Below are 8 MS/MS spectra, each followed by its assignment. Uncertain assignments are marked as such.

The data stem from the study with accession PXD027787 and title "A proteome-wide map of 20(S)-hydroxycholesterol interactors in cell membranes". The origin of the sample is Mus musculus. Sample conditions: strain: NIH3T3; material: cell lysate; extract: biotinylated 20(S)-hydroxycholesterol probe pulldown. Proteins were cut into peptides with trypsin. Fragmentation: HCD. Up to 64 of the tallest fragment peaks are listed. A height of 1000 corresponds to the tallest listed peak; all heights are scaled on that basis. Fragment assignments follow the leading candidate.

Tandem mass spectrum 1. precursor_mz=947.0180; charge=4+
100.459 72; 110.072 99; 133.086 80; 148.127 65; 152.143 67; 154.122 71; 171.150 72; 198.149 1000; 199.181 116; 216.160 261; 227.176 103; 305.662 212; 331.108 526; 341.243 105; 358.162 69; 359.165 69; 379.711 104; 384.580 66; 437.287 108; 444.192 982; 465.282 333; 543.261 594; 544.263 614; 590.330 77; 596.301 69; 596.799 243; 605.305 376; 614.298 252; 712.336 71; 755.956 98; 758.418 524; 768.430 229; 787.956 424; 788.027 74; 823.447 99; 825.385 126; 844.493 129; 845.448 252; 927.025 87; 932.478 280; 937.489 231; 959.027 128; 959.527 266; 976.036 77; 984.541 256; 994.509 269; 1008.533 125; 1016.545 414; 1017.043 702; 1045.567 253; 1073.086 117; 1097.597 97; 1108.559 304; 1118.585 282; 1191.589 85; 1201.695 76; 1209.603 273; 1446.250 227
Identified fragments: no ion series assigned
Sequence: no confident match

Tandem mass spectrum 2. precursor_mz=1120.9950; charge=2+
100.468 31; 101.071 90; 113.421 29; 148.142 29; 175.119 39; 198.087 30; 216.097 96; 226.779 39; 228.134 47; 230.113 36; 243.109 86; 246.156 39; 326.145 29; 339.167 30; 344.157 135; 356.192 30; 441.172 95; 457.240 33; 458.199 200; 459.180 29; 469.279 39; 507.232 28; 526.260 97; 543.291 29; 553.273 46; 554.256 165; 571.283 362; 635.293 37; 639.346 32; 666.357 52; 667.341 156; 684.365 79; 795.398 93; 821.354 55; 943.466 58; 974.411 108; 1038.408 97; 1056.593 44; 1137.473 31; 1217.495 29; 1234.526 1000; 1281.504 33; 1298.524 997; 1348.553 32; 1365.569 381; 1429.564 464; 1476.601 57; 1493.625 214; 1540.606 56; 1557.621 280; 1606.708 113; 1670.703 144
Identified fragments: 175.119 y1 +R, 246.156 y2 +A, 507.232 y4 +NM[+15.9949], 635.293 y5 +Q, 821.354 y7 +GE, 1038.408 y9 +GC[+57.0215], 1298.524 y11 +PY, 1429.564 y12 +M, 1557.621 y13 +Q, 1670.703 y14 +L, 216.097 b2 +NT, 344.157 b3 +Q, 458.199 b4 +N, 571.283 b5 +L, 684.365 b6 +L, 943.466 b8 +QM, 1606.708 b14, 974.411 y9-CH4SO, 1137.473 y10-CH4SO, 1234.526 y11-CH4SO, 1281.504 y11-NH3, 1365.569 y12-CH4SO, 1493.625 y13-CH4SO, 1540.606 y13-NH3, 198.087 b2-H2O, 326.145 b3-H2O, 441.172 b4-NH3, 553.273 b5-H2O, 554.256 b5-NH3, 666.357 b6-H2O, 667.341 b6-NH3, 795.398 b7-NH3, 543.291 a5, 228.134 internal NL, 230.113 internal TQ, 243.109 internal QN, 356.192 internal QNL, 457.240 internal TQNL, 469.279 internal QNLL, 101.071 imm. Q
Sequence: NTQNLLQMPYGC[+57.0215]GEQNM[+15.9949]AR (secure, 99%)
Mods: carbamidomethylation on C12 and oxidation on M17
Bonds covered: 13 of 18
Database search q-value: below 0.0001
Source protein: Alpha-2-macroglobulin (A2M, Q7SIH1)
Protein's organism: Bos taurus

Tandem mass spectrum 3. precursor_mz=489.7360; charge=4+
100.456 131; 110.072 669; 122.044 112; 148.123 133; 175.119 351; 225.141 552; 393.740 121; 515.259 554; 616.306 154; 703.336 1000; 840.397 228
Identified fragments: 175.119 y1 +R, 515.259 y5, 616.306 y6 +T, 703.336 y7 +S, 840.397 y8 +H, 110.072 imm. H
Sequence: VADRSPTEM[+15.9949]LHSTPAGDR (probable, 90%)
Mods: oxidation on M9
Bonds covered: 5 of 17
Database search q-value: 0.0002
Source protein: Transmembrane protein 41B (Tmem41b, Q8K1A5)
Protein's organism: Mus musculus

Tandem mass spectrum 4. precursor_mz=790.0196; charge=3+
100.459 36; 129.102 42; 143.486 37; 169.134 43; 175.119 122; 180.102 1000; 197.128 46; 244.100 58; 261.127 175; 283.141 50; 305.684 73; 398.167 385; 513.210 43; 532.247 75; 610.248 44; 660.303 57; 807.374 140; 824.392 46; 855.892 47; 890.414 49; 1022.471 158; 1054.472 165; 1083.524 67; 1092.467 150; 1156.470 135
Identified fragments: 175.119 y1 +R, 532.247 y4 +NQD, 660.303 y5 +Q, 807.374 y6 +F, 1156.470 y9 +SDM[+15.9949], 855.892 y14^2+, 1054.472 y18^2+, 261.127 b2 +LM[+15.9949], 890.414 y7-CH4SO, 1092.467 y9-CH4SO, 1022.471 y18-CH4SO^2+, 197.128 b2-CH4SO, 283.141 internal PGQ, 398.167 internal PGQD, 610.248 internal PGQDPD
Sequence: LM[+15.9949]PGQDPDKTISDM[+15.9949]FQNQDR (probable, 90%)
Mods: oxidation on M2 and oxidation on M14
Bonds covered: 7 of 19
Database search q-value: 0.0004
Source protein: Peptidyl-prolyl cis-trans isomerase FKBP10 (Fkbp10, Q61576)
Protein's organism: Mus musculus

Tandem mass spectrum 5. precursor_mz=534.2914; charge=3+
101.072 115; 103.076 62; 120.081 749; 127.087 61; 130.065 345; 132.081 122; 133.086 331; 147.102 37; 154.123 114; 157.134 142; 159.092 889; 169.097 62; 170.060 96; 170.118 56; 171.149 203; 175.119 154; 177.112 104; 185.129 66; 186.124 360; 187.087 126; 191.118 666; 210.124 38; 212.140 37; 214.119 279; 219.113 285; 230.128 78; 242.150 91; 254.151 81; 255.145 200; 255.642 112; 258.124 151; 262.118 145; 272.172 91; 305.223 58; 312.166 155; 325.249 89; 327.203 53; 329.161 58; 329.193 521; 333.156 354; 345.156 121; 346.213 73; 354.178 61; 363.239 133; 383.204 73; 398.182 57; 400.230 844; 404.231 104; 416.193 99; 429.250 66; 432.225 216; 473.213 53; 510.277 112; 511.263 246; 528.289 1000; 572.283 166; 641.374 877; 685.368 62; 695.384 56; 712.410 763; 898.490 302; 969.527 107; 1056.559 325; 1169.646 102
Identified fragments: 175.119 y1 +R, 272.172 y2 +P, 329.193 y3 +G, 400.230 y4 +A, 528.289 y5 +Q, 641.374 y6 +L, 712.410 y7 +A, 898.490 y8 +W, 969.527 y9 +A, 1056.559 y10 +S, 1169.646 y11 +I, 219.113 b2 +AF, 333.156 b3 +N, 432.225 b4 +V, 255.145 y2-NH3, 312.166 y3-NH3, 383.204 y4-NH3, 511.263 y5-NH3, 695.384 y7-NH3, 685.368 b7-H2O, 191.118 a2, 404.231 a4, 157.134 internal AL-CO, 185.129 internal AL, 186.124 internal NV-CO, 214.119 internal NV, 230.128 internal AW-CO, 242.150 internal LQ, 258.124 internal AW, 262.118 internal FN, 327.203 internal NVI, 329.161 internal AWA, 345.156 internal SAW, 354.178 internal QAGP, 416.193 internal SAWA, 101.072 imm. Q, 120.081 imm. F, 159.092 imm. W
Sequence: AFNVISAWALQAGPR (secure, 99%)
Mods: none
Bonds covered: 13 of 14
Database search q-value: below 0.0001
Source protein: Metalloreductase STEAP3 (Steap3, Q8CI59)
Protein's organism: Mus musculus

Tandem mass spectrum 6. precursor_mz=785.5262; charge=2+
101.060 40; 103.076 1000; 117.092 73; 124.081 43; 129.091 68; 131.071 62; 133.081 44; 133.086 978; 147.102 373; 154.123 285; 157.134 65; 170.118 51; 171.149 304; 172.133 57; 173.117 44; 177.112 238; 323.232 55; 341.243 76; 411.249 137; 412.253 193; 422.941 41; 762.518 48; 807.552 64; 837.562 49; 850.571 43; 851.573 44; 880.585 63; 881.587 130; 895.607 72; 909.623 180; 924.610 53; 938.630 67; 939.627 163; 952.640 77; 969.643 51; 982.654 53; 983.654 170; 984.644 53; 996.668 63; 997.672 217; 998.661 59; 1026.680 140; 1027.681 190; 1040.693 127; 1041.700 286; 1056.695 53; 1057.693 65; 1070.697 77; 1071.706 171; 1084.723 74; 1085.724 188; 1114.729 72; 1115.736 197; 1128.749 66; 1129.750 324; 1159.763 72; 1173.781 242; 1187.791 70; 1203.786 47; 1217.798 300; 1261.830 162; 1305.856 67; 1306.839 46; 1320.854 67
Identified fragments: no ion series assigned
Sequence: not identified

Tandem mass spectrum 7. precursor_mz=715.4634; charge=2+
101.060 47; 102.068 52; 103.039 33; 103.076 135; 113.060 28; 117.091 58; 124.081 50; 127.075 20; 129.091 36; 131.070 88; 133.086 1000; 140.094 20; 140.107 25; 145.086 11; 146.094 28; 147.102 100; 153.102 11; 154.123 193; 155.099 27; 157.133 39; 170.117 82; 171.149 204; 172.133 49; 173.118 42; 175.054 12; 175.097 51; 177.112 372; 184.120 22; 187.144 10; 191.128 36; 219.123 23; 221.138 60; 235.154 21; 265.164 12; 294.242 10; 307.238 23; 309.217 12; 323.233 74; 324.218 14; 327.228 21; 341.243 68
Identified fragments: no ion series assigned
Sequence: no reliable match

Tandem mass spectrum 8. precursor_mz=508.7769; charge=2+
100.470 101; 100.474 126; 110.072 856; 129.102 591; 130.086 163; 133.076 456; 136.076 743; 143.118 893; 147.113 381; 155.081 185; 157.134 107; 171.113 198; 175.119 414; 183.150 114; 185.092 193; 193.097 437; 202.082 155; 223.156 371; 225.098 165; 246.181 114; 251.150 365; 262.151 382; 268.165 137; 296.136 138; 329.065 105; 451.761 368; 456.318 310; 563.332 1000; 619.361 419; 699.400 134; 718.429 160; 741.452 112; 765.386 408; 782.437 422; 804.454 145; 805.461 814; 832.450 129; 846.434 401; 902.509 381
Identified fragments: 147.113 y1 +K, 246.181 y2 +V, 456.318 y4 +PI, 699.400 y6 +EN, 846.434 y7 +M[+15.9949], 171.113 b2 +GI, 129.102 y1-H2O, 130.086 y1-NH3, 782.437 y7-CH4SO, 143.118 a2
Sequence: GIM[+15.9949]ENPIVK (probable, 85%)
Mods: oxidation on M3
Bonds covered: 5 of 8
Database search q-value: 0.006
Source protein: Protein PALS2 (Pals2, Q9JLB0)
Protein's organism: Mus musculus